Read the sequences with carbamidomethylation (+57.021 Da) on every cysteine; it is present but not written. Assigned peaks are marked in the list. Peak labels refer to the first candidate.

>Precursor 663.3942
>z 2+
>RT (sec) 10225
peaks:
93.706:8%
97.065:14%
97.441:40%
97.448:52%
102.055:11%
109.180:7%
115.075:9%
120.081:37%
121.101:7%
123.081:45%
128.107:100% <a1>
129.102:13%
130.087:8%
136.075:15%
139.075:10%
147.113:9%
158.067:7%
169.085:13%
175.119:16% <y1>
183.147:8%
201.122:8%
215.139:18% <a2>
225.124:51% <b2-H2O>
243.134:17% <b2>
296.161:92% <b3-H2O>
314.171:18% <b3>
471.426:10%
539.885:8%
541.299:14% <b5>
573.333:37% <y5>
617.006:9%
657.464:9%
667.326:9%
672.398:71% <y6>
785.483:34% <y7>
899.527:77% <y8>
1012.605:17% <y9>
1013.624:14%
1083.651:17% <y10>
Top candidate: [Acetyl]-ISALNIVGDLLR
Chance of being right: 85%
Mods: acetylation on the N-terminus
Theoretical neutral mass: 1324.7715 Da
Precursor mass error: +1.8 ppm
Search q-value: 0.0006
Measured neutral mass: 1324.774 Da
Residues whose order the peaks leave open: I1-S2, G8-L11

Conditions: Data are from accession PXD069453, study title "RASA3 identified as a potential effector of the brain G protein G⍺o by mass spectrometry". The sample under study is from Mus musculus. Conditions of this sample: material: whole brain lysate immunoprecipitate; treatment: anti-Gαo IP, GTPγS; dose: 100 µM nucleotide; extract: gel plug in-gel tryptic digest. The proteins underwent trypsin digestion. The peptide ions were fragmented by HCD; the mass spectrometer was Q Exactive Plus.